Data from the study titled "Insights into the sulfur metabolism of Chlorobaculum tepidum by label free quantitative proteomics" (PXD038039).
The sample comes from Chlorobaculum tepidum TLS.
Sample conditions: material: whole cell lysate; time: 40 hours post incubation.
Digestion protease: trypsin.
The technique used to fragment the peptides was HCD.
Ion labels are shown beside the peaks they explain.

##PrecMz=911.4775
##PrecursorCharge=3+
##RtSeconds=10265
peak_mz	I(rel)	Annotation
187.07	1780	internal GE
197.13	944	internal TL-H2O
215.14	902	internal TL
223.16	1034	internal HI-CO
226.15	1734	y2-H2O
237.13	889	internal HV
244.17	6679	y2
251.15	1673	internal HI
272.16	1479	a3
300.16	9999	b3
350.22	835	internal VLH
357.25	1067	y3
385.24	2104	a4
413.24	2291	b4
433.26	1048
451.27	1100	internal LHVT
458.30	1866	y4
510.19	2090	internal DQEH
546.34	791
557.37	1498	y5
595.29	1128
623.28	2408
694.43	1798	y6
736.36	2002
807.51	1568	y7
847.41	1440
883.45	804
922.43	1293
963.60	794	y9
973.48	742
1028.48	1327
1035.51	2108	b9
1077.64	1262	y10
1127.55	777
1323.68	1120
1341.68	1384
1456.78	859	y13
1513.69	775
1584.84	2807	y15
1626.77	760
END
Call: IGEIIDQEHIGATYDNGVLHVTLPK (near certain)
PTMs: none; Chemical formula: C122H194N32O39; Mass error: -2.7 ppm; Explained intensity: 74%; Cleavages seen: 13 of 24; Protein match: Heat shock protein, HSP20 family (CT0644, Q8KEP2); Location: 95-119; Organism: Chlorobaculum tepidum; Peptide ends: one end was not made by the enzyme